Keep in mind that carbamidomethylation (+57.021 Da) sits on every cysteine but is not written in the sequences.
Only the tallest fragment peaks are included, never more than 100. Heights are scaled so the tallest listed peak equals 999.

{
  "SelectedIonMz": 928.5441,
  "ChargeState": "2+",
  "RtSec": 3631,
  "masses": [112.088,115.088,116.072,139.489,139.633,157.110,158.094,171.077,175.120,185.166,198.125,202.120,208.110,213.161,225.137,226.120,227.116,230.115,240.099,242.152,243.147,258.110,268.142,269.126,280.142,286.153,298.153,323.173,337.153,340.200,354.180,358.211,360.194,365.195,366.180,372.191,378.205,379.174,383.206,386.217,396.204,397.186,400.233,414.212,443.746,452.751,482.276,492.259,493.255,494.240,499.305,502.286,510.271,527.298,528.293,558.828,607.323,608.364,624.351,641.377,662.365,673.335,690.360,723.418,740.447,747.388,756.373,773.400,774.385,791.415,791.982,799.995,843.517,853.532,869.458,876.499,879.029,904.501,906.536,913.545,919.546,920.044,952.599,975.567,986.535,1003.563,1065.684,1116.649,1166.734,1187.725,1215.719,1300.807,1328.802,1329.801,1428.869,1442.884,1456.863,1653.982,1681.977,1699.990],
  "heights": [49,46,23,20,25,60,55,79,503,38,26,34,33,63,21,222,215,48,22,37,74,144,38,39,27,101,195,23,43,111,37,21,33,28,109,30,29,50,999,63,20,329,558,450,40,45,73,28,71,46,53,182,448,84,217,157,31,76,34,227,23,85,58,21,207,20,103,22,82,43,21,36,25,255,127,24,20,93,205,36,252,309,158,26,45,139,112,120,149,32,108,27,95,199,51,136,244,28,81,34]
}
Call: [Acetyl]-GASRLYTLVLVLQPQR
Reliability: 99%
Modified residues: acetylation on the N-terminus
Calculated mass: 1855.0680 Da
Intensity explained: 82%
Bond coverage: 14 of 15
Protein's organism: Homo sapiens
Observed mass: 1855.074 Da
Fragment matches:
- 112.088: imm. R-NH3
- 157.110: y_1-H2O
- 158.094: y_1-NH3
- 171.077: b_2
- 175.120: y_1
- 185.166: internal-LV-CO
- 198.125: internal-QP-CO
- 213.161: internal-LV
- 226.120: internal-QP
- 230.115: a_3
- 240.099: b_3-H2O
- 242.152: internal-LQ
- 258.110: b_3
- 286.153: y_2-NH3
- 354.180: internal-QPQ
- 360.194: internal-LYT-H2O
- 378.205: internal-LYT
- 383.206: y_3-NH3
- 386.217: a_4
- 396.204: b_4-H2O
- 397.186: b_4-NH3
- 400.233: y_3
- 414.212: b_4
- 443.746: b_8-H2O^2
- 452.751: b_8^2
- 499.305: a_5
- 502.286: b_9^2
- 510.271: b_5-NH3
- 527.298: b_5
- 528.293: y_4
- 558.828: b_10^2
- 608.364: b_11^2
- 624.351: y_5-NH3
- 641.377: y_5
- 662.365: a_6
- 673.335: b_6-NH3
- 690.360: b_6
- 723.418: y_6-NH3
- 740.447: y_6
- 773.400: b_7-H2O
- 774.385: b_7-NH3
- 791.415: b_7
- 799.995: y_13^2
- 843.517: y_14^2
- 853.532: y_7
- 876.499: a_8
- 879.029: y_15^2
- 904.501: b_8
- 919.546: precursor-H2O^2
- 920.044: precursor-H2O^2 isotope
- 952.599: y_8
- 975.567: a_9
- 986.535: b_9-NH3
- 1003.563: b_9
- 1065.684: y_9
- 1116.649: b_10
- 1166.734: y_10
- 1187.725: a_11
- 1215.719: b_11
- 1300.807: a_12
- 1328.802: b_12
- 1329.801: y_11
- 1428.869: a_13
- 1442.884: y_12
- 1456.863: b_13
- 1653.982: a_15
- 1681.977: b_15

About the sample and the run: This one is from Homo sapiens. Digested with trypsin. Fragmentation | HCD.